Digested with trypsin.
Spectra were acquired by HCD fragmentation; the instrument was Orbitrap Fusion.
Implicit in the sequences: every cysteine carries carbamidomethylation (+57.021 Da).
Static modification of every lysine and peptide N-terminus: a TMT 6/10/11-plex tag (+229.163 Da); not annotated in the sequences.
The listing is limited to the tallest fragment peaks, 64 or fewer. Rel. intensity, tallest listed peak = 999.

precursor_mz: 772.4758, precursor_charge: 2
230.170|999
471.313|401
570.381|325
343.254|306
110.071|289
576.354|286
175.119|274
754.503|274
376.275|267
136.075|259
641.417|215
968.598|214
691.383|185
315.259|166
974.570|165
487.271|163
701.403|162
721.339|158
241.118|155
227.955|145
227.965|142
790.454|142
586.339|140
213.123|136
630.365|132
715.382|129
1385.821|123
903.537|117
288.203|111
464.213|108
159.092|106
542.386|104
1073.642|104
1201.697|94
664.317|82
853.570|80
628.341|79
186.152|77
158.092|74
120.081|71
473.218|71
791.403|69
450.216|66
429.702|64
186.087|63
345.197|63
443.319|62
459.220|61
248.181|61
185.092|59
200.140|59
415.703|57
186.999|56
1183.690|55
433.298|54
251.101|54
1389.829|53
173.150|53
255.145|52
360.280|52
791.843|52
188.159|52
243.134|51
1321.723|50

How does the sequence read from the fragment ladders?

The precursor m/z of 772.4758 at charge 2+ translates to a neutral mass of 1542.937 Da.

In the y series, reading runs from the C-terminus and begins at water plus a proton (19.018):
y1 376.275: +357.257 = K(+229.16)
y3 576.354: +200.079 = a gap, perhaps A + E
y4 691.383: +115.029 = D
y5 790.454: +99.071 = V
y6 903.537: +113.083 = L/I
y7 974.570: +71.033 = A
y8 1073.642: +99.072 = V
y9 1201.697: +128.055 = Q
What is left from the last y ion to MH+: 342.25 = L/I with the terminal +229.16

The b ions, taken from the N-terminus, build up from a proton (1.007):
b1 343.254: +342.247 = L/I with the terminal +229.16
b2 471.313: +128.059 = Q
b3 570.381: +99.068 = V
b4 641.417: +71.036 = A
b5 754.503: +113.086 = L/I
b6 853.570: +99.067 = V
b7 968.598: +115.028 = D
From the final b ion to the full peptide (MH+, water subtracted): 557.34 = residues left unassigned

Sequence with mass gaps: LQVALVD{200.079}K. L stands for leucine or isoleucine, which have the same mass.

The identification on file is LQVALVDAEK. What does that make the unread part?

200.079 = AE (calculated 200.080)
Whole peptide: calculated 1542.939 Da, measured 1542.937.

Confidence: 0.99
Identified fragments: 230.170 cleaved tag, 315.259 a1, 343.254 b1, 376.275 y1, 443.319 a2, 471.313 b2, 542.386 a3, 570.381 b3, 576.354 y3, 641.417 b4, 691.383 y4, 754.503 b5, 790.454 y5, 853.570 b6, 903.537 y6, 968.598 b7, 974.570 y7, 1073.642 y8, 1183.690 y9-H2O, 1201.697 y9